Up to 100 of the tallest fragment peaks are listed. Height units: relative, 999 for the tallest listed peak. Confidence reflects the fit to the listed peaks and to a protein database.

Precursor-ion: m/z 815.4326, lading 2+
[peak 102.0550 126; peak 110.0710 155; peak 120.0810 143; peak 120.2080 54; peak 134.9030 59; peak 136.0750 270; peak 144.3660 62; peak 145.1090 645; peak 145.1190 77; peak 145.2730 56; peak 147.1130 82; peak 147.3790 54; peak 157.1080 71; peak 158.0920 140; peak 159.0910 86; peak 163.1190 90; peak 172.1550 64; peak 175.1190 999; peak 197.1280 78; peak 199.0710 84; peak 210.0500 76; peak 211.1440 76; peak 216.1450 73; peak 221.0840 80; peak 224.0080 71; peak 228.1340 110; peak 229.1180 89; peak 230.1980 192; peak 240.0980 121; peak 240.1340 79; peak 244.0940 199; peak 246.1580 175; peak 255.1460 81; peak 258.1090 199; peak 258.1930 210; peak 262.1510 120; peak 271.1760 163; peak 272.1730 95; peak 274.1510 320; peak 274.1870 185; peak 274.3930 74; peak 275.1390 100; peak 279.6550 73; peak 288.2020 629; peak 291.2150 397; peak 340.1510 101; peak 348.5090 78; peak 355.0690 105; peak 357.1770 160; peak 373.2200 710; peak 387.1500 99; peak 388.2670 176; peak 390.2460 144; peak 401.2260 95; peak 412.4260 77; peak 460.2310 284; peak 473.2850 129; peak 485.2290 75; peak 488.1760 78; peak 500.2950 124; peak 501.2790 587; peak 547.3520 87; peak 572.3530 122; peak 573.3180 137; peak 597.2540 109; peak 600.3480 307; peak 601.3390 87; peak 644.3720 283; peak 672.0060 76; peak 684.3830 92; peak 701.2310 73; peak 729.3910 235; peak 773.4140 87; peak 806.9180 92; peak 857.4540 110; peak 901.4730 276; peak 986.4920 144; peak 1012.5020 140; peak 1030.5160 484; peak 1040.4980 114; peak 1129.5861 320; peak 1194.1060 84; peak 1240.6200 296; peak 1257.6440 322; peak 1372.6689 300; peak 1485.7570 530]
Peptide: (+144.10)-LDQVEQELNELR (confidence 0.99)
Mods: an iTRAQ 4-plex tag on the N-terminus | Elemental formula: C66[13C]3H116N19[15N]O25 | Monoisotopic mass: 1628.8491 Da | Bond coverage: 9 of 11 | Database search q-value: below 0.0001 | Protein: Structural maintenance of chromosomes protein 3 (Smc3, Q9CW03) | Measured neutral mass: 1628.851 Da
Fragment annotation:
imm E	102.0550
tag ion	145.1090
y_1-H2O	157.1080
y_1-NH3	158.0920
y_1	175.1190
int QV	228.1340
int VE	229.1180
a_1	230.1980
int EQ-H2O	240.0980
int DQ	244.0940
int EQ	258.1090
b_1	258.1930
y_2-NH3	271.1760
y_2	288.2020
int QVE	357.1770
b_2	373.2200
int EQE	387.1500
a_3	473.2850
b_3	501.2790
a_4	572.3530
b_4	600.3480
y_5	644.3720
b_5	729.3910
y_6	773.4140
precursor-NH3++	806.9180
b_6	857.4540
y_7	901.4730
b_7	986.4920
y_8-H2O	1012.5020
y_8	1030.5160
y_9	1129.5861
y_10-NH3	1240.6200
y_10	1257.6440
y_11	1372.6689

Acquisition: In terms of species, the sample is from Mus musculus. The digesting enzyme was trypsin. Mass spectrometer used: Q Exactive.